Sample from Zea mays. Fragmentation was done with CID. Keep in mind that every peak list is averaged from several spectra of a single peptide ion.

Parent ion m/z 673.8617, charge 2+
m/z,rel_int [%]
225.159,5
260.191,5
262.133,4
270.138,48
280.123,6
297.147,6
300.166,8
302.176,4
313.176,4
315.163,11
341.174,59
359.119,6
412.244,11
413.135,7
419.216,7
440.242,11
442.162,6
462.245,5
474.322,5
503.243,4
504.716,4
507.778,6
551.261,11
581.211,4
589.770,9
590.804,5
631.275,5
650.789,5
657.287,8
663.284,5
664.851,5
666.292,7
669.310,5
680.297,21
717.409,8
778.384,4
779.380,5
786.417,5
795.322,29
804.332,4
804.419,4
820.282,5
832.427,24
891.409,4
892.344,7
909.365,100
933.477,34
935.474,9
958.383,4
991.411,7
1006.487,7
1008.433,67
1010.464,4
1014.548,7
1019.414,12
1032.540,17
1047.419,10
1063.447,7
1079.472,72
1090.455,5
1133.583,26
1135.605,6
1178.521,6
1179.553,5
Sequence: NVTVTN(+0.98)DGATILK
Probability correct: 99%
Alternatives: none
Modified residues: deamidation on N6 | Elemental formula: C57H99N15O22 | Matched intensity: 19% | Residues whose order the peaks leave open: N1-V2, D7-A9, T10-I11, L12-K13
Peak labels:
ion	m/z
y2	260.191
y4	474.322
y7	717.409
y8	832.427
y9	933.477
y10	1032.540
y11	1133.583
b3	315.163
y10-H2O	1014.548
y10-H2O 2+	507.778
b3-H2O	297.147
parent-H2O 2+	664.851